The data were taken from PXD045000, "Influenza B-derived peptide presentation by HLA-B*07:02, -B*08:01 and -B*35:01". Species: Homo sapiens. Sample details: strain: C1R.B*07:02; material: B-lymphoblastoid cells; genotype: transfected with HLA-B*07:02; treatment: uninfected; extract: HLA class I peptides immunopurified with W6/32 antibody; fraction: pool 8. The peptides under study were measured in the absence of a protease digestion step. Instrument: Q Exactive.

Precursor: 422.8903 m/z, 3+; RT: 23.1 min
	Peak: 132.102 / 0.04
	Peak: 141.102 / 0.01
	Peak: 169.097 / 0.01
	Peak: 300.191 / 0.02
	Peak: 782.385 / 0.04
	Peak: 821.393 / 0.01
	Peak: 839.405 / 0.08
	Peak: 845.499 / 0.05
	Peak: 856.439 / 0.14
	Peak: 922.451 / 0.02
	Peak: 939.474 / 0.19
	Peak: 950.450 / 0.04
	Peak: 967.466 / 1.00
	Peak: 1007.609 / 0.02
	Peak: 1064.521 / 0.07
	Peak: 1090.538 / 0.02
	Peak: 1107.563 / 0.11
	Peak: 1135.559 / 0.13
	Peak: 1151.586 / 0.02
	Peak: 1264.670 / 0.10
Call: RPRDGAEGQPAL
Certainty: probable
Competing matches: none
Share of listed intensity explained: 83% | Bond coverage: 5 of 11 | Source protein: Zinc finger and BTB domain-containing protein 17 (ZBTB17, Q13105) | Neutral mass: 1265.649 Da
Peak annotations: 132.102 = y1; 141.102 = int(PA-CO); 169.097 = int(PA); 300.191 = y3; 782.385 = b7; 821.393 = b8-H2O; 839.405 = b8; 939.474 = a9; 950.450 = b9-NH3; 967.466 = b9; 1064.521 = b10; 1107.563 = a11; 1135.559 = b11